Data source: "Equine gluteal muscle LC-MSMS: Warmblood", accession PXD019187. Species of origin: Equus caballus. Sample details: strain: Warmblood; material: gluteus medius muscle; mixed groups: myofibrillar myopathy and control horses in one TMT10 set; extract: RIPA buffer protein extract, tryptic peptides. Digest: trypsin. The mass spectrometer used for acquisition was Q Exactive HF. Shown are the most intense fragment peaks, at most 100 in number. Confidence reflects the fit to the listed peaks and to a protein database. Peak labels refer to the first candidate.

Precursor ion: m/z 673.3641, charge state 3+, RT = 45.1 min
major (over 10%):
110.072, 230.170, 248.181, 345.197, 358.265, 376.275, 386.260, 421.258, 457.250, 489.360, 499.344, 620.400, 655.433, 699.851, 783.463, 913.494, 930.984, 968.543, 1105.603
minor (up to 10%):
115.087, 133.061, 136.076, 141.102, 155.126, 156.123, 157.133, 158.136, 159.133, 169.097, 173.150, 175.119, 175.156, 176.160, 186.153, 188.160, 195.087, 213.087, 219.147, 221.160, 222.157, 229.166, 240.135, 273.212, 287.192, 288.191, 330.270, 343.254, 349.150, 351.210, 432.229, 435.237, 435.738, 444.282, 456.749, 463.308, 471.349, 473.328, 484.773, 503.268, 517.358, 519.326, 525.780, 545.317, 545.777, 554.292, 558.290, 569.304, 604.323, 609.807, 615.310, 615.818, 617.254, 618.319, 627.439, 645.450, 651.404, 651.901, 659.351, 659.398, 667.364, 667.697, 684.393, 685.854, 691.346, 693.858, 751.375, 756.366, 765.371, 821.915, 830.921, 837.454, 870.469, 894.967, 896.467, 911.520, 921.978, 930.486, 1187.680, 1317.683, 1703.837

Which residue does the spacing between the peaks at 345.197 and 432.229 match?
Gap: 87.032 | Match: serine (S) | Residue mass: 87.032

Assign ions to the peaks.
230.170 (tag ion), 376.275 (y1+), 457.250 (b6++), 110.072 (H immonium), 489.360 (y2+), 1105.603 (y7+), 358.265 (y1-H2O+), 620.400 (y3+), 699.851 (b10++), 783.463 (y4+), 345.197 (b1+), 968.543 (y6+), 913.494 (b6+), 667.697 (precursor-NH3+++), 765.371 (b11++), 837.454 (y12++), 896.467 (b6-NH3+), 618.319 (b9++), 684.393 (b4-NH3+), 432.229 (b2+), 554.292 (b8++), 351.210 (b4++), 756.366 (b11-H2O++), 136.076 (Y immonium), 545.317 (b3+), 667.364 (precursor-H2O+++), 471.349 (y2-H2O+), 911.520 (y5+), 195.087 (HG internal), 545.777 (b8-NH3++), 609.807 (b9-NH3++), 525.780 (b7++), 349.150 (GQY internal), 821.915 (b12++), 484.773 (y6++), 1317.683 (y9+), 213.087 (PD internal), 659.351 (y9++)

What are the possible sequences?
[TMT6plex]-DSIRPDHGQYMIK[TMT6plex]
Confidence: 99%
Competing matches: n/a

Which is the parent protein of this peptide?
Titin (TTN, A0A5F5PKC5), residues 15660 to 15672.

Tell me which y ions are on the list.
y1, y2, y3, y4, y5, y6, y7, y9 and y12.

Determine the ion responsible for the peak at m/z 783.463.
The peak at m/z 783.463 is y4+: the last 4 residues (YMIK), charge 1+.